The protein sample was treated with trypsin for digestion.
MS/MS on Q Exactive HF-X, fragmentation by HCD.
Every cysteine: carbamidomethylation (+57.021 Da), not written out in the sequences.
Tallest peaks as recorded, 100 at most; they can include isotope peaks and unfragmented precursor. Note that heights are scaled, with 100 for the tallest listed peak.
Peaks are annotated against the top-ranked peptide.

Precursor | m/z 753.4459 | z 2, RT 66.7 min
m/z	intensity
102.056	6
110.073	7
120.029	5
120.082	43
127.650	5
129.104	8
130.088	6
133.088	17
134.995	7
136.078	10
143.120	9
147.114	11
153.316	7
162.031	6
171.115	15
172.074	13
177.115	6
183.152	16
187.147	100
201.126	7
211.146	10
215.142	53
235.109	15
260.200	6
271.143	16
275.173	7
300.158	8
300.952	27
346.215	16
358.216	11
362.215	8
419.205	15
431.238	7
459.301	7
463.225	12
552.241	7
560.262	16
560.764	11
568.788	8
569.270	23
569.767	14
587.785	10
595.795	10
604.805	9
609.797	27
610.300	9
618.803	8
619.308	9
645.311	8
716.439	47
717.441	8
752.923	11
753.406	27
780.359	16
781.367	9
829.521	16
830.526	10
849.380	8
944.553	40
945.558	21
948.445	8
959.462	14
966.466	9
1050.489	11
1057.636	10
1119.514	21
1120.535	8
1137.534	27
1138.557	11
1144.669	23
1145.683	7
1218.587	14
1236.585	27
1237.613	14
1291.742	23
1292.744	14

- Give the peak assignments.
  120.082 -> imm. F | 129.104 -> y1-H2O | 130.088 -> y1-NH3 | 143.120 -> internal-IG-CO | 147.114 -> y1 | 171.115 -> internal-IG | 187.147 -> a2 | 201.126 -> y2-NH3 | 215.142 -> b2 | 235.109 -> internal-FS | 275.173 -> y3 | 346.215 -> y4 | 362.215 -> b3 | 431.238 -> b4-H2O | 459.301 -> y5 | 463.225 -> internal-FSLD | 716.439 -> y8 | 717.441 -> y8 iso1 | 829.521 -> y9 | 830.526 -> y9 iso1 | 944.553 -> y10 | 945.558 -> y10 iso1 | 1057.636 -> y11 | 1144.669 -> y12 | 1291.742 -> y13 | 1292.744 -> y13 iso1

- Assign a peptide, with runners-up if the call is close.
  TIFSLDIGSLIAGAK (secure, 99%)

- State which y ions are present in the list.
  y1, y3, y4, y5, y8, y9, y10, y11, y12 and y13.

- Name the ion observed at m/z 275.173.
  The ion y3 accounts for m/z 275.173: the last 3 residues (GAK), charge 1+.